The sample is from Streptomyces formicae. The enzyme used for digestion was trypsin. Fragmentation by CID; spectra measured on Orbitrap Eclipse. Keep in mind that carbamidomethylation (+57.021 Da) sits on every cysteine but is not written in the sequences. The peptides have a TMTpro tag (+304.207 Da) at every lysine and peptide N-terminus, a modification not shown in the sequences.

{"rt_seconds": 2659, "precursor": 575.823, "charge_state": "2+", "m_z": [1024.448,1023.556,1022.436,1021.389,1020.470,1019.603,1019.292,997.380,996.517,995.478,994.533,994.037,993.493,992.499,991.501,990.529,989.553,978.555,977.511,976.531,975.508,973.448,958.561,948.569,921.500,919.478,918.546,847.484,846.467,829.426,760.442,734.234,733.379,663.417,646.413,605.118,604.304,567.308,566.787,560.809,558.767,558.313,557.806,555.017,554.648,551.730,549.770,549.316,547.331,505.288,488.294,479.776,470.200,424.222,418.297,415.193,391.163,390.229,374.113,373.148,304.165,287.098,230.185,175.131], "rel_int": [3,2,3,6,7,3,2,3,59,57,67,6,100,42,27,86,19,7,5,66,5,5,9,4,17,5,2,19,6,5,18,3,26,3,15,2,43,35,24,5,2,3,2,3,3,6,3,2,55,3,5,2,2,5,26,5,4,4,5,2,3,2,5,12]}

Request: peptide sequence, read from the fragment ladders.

The neutral mass of the precursor (m/z 575.823, 2+) is 1149.631 Da.

b ladder, read from the N-terminal end, beginning with a proton (1.007):
b1 418.297: +417.290 = L/I with the terminal +304.21
b2 547.331: +129.034 = E
b3 646.413: +99.082 = V
b4 760.442: +114.029 = N
b5 847.484: +87.042 = S
b6 976.531: +129.047 = E
What remains between the final b ion and the whole peptide (MH+, less water)? 156.10 = R

Result: IEVNSER, 1149.631 Da (calculated). These steps cannot tell L from I.

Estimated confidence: 99%
Assignments:
304.165: y2
604.304: y5
418.297: b1
547.331: b2
646.413: b3
760.442: b4
847.484: b5
976.531: b6
567.308: parent-NH3^2+